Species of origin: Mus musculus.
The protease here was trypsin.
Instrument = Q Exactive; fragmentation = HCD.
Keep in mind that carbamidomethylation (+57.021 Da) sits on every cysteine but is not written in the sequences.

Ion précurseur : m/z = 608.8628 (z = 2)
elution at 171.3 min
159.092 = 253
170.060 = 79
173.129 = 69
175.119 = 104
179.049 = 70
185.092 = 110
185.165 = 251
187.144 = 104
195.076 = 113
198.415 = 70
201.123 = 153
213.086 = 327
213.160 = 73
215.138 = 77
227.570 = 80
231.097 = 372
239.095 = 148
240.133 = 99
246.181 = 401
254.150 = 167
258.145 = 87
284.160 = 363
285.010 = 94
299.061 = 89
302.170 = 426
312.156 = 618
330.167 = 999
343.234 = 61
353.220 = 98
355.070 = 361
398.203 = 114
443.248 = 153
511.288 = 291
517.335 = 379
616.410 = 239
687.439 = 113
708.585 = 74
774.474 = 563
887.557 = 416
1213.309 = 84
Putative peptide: [+27.9949]-TTVISAVGTIVK, fairly high
Elemental formula: C54H97N13O18; Error: +3.0 ppm; Intensity explained: 68%; Bond coverage: 7 of 11; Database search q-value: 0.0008; Protein: SAP30-binding protein (Sap30bp, Q02614); Location: 293-304; Neutral mass: 1215.711 Da; Residues whose order the peaks leave open: T1-T2, G8-I10, V11-K12
Explained peaks:
ion	m/z
int TV-CO	173.129
int VI-CO	185.165
int TI-CO	187.144
int TV	201.123
b2-H2O	213.086
int VI	213.160
int TI	215.138
b2	231.097
int SAV-H2O	240.133
y2	246.181
int SAV	258.145
a3	302.170
b3-H2O	312.156
b3	330.167
b4	443.248
y5	517.335
y6	616.410
y7	687.439
y8	774.474
y9	887.557